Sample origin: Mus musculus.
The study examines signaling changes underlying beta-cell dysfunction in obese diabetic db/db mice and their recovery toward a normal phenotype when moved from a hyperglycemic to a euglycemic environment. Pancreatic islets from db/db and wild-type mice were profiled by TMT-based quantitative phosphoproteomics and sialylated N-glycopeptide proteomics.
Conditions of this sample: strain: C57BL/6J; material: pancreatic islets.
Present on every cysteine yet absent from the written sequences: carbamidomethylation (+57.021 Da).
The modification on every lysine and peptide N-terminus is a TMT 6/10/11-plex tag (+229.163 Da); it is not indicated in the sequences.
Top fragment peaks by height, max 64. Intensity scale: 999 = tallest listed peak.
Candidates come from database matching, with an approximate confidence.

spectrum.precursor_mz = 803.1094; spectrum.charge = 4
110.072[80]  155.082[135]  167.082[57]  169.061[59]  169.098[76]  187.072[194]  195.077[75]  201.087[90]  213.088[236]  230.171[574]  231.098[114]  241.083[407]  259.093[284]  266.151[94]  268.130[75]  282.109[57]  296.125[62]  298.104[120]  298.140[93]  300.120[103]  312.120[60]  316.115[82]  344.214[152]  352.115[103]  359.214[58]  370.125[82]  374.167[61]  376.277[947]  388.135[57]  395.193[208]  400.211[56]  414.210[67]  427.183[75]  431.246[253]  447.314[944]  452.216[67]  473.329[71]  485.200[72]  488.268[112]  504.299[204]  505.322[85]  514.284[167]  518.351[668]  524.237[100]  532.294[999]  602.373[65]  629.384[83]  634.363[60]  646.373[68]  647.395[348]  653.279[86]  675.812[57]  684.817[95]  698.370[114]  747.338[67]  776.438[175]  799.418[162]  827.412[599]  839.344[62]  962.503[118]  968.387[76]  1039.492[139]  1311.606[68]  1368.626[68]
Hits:
1) NSTPS(+79.97)EPDSGQGPPAEEEEGEEEAAK [fairly high, 90%]
2) NST(+79.97)PSEPDSGQGPPAEEEEGEEEAAK [very low, 10%]
Localization is not certain.
Modified residues: phosphorylation on S5
Theoretical neutral mass: 3208.3975 Da
Precursor error: +3.4 ppm
Matched intensity: 84%
Organism: Mus musculus
Peak annotations (best match): 532.294: b3 | 376.277: y1 | 447.314: y2 | 518.351: y3 | 827.412: b6-H3PO4 | 230.171: whole tag | 241.083: int(EE-H2O) | 647.395: y4 | 259.093: int(EE) | 431.246: b2 | 213.088: int(PD) | 395.193: int(PPAE) | 504.299: a3 | 187.072: int(EG) | 776.438: y5 | 514.284: b3-H2O | 344.214: b1 | 1039.492: b8-H3PO4 | 155.082: int(GP) | 298.104: int(EEG-H2O) | 962.503: y7 | 231.098: int(EE-CO) | 698.370: b5-H3PO4 | 300.120: int(PDS) | 524.237: int(PPAEE) | 266.151: int(PPA) | 298.140: int(PAE) | 201.087: int(AE) | 653.279: int(PPAEEE) | 629.384: y4-H2O | 316.115: int(EEG) | 370.125: int(EEE-H2O) | 169.098: int(PA) | 427.183: int(PAEE) | 485.200: int(PDSGQ) | 1311.606: b11-H3PO4 | 1368.626: b12-H3PO4 | 169.061: int(EG-H2O) | 388.135: int(EEE) | 282.109: int(PDS-H2O)